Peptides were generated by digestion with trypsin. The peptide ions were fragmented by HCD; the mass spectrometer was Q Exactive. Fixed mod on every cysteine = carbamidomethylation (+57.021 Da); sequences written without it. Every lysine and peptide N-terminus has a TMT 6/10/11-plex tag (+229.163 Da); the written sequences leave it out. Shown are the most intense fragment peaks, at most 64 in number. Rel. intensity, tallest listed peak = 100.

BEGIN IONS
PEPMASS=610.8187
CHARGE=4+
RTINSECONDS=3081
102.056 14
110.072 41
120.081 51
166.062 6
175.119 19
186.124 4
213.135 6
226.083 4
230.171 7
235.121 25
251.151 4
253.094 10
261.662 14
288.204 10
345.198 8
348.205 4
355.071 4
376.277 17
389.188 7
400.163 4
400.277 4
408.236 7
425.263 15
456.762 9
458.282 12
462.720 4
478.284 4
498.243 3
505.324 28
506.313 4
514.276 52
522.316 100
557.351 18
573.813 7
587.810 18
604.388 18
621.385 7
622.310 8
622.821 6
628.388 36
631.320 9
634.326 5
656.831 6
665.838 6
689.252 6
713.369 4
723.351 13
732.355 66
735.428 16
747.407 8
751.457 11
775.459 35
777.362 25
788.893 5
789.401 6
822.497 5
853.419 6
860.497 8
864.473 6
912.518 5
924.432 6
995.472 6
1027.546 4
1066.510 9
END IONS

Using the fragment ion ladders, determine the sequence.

Precursor m/z = 610.8187, charge = 4+, neutral mass = 2439.246 Da.

Here is the y series, read from the C-terminus and starting from water plus a proton (19.018):
y1 175.119: +156.101 = R
y2 288.204: +113.085 = L/I
y3 425.263: +137.059 = H
y4 522.316: +97.053 = P
y5 621.385: +99.069 = V
y6 735.428: +114.043 = N
y7 864.473: +129.045 = E
Delta (MH+ - last y): 1575.78 = a gap (residues unknown)

Here is the b series, read from the N-terminus and starting from a proton (1.007):
b1 345.198: +344.191 = D with the terminal +229.16
b2 458.282: +113.084 = L/I
b3 557.351: +99.069 = V
b4 628.388: +71.037 = A
b5 775.459: +147.071 = F
b6 912.518: +137.059 = H
b7 1027.546: +115.028 = D

Joining the ladders at b 1027.546 and y 864.473: 549.24 = a gap (residues unknown)

Partial sequence: DLVAFHD[549.24]ENVPHLR. L stands for leucine or isoleucine, which have the same mass.

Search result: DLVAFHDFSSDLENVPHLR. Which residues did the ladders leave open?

549.24 Da is FSSDL, whose residues add up to 549.243.
Peptide mass: 2439.239 Da (calculated).

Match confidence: high, 99%
Peak assignments: 175.12: y1, 288.20: y2, 425.26: y3, 213.14: y3²⁺, 522.32: y4, 261.66: y4²⁺, 621.39: y5, 735.43: y6, 864.47: y7, 345.20: b1, 458.28: b2, 557.35: b3, 628.39: b4, 775.46: b5, 912.52: b6, 456.76: b6²⁺, 1027.55: b7, 514.28: b7²⁺, 587.81: b8²⁺, 631.32: b9²⁺, 732.36: b11²⁺, 788.89: b12²⁺, 853.42: b13²⁺, 408.24: y3-NH3, 665.84: b10-H2O²⁺, 723.35: b11-H2O²⁺, 235.12: internal PH, 251.15: internal HL, 253.09: internal HD, 348.21: internal PHL, 400.16: internal FHD, 102.06: E immonium, 110.07: H immonium, 120.08: F immonium, 230.17: cleaved tag, 789.40: b12²⁺+i